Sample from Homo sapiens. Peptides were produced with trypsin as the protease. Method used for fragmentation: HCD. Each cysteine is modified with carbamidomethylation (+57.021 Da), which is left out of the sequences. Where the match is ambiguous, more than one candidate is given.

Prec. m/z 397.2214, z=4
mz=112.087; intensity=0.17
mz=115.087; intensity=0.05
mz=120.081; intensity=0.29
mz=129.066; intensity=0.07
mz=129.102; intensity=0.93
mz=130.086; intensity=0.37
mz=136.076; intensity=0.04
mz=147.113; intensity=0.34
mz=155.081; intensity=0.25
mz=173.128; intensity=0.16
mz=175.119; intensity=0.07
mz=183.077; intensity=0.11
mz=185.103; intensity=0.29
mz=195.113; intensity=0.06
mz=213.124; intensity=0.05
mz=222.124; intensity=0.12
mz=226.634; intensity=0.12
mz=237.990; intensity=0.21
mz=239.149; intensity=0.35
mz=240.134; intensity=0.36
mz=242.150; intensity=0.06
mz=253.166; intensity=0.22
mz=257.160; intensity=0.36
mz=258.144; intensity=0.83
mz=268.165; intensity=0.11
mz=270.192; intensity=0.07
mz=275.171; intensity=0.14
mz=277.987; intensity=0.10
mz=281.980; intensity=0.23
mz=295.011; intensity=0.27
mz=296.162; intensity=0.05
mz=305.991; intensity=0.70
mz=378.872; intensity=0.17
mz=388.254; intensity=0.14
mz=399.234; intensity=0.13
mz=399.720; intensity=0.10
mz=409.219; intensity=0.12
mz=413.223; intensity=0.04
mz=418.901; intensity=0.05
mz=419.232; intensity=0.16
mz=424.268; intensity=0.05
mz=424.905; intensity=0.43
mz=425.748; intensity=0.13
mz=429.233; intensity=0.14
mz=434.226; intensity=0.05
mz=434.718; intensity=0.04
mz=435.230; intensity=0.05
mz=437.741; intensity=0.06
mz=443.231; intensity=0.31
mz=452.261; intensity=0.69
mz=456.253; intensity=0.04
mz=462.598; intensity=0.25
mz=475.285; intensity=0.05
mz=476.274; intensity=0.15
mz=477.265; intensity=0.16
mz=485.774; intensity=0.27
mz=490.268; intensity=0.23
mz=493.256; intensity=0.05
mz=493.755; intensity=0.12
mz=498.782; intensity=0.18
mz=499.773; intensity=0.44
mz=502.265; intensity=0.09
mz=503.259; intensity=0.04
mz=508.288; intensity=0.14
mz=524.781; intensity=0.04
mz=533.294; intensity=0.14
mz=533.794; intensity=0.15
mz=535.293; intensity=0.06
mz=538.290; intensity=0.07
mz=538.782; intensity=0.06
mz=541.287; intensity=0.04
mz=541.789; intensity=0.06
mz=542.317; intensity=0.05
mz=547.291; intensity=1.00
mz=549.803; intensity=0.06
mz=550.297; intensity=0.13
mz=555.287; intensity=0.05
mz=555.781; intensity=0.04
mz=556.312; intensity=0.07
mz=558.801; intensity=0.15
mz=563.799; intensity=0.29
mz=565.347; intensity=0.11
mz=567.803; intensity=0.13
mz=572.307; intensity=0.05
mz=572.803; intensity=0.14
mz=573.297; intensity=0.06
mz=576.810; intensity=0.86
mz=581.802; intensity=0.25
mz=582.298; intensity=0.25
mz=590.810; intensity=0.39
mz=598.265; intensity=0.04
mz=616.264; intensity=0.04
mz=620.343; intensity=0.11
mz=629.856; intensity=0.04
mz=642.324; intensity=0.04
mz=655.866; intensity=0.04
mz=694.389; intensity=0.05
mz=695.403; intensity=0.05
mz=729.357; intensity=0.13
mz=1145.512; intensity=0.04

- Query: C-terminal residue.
  Lysine (K)

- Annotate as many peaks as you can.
  147.113 y1 +K, 275.171 y2 +Q, 388.254 y3 +L, 475.285 y4 +S, 437.741 y7(2+) +REN, 502.265 y8(2+) +E, 558.801 y9(2+) +L, 424.905 y10(3+) +R, 462.598 y11(3+) +L, 129.102 y1-H2O, 130.086 y1-NH3, 257.160 y2-H2O, 258.144 y2-NH3, 572.307 y5-NH3, 429.233 y7-NH3(2+), 493.256 y8-H2O(2+), 493.755 y8-NH3(2+), 549.803 y9-H2O(2+), 550.297 y9-NH3(2+), 183.077 b2-H2O, 296.162 b3-H2O, 452.261 b4-H2O, 226.634 b4-H2O(2+), 565.347 b5-H2O, 694.389 b6-H2O, 425.748 b7-H2O(2+), 490.268 b8-H2O(2+), 547.291 b9-H2O(2+), 590.810 b10-H2O(2+), 399.234 int(RLE), 112.087 imm. R-NH3

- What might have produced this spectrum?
  EALRLERENSLQK (99%)

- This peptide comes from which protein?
  Uncharacterized protein C8orf74 (C8orf74, Q6P047), residues 187 to 199.

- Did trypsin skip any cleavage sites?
  Missed after R4 and R7; count 2.

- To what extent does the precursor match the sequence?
  The expected m/z is 397.2219, making the error -1.2 ppm.

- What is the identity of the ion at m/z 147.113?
  m/z 147.113 = y1; the last residue (K), charge 1+.